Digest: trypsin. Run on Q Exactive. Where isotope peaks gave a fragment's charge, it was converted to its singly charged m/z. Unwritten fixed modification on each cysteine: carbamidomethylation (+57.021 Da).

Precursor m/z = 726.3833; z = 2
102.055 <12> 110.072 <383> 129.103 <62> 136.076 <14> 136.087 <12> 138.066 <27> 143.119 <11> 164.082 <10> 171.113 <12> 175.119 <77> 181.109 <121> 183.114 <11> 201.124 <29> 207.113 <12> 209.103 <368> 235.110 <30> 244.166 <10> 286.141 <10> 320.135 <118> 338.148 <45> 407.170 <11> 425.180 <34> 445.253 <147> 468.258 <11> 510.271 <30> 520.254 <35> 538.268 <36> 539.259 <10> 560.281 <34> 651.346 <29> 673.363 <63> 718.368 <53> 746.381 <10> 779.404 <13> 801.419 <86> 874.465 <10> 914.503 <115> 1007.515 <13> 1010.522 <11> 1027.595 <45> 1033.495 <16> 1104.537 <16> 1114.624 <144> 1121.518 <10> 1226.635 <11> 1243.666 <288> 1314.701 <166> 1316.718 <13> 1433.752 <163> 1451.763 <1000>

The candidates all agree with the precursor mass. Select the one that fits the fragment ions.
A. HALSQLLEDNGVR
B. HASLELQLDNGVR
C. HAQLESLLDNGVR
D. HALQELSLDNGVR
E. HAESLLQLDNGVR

E; HAESLLQLDNGVR.

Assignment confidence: 99%
Fragment annotation: 102.055 imm. E, 110.072 imm. H, 175.119 y1, 181.109 a2, 183.114 int(SL-H2O), 201.124 int(SL), 209.103 b2, 320.135 b3-H2O, 338.148 b3, 407.170 b4-H2O, 425.180 b4, 445.253 y4, 510.271 a5, 520.254 b5-H2O, 538.268 b5, 560.281 y5, 651.346 b6, 673.363 y6, 779.404 b7, 801.419 y7, 914.503 y8, 1007.515 b9, 1027.595 y9, 1104.537 b10-NH3, 1114.624 y10, 1226.635 y11-NH3, 1243.666 y11, 1314.701 y12, 1451.763 parent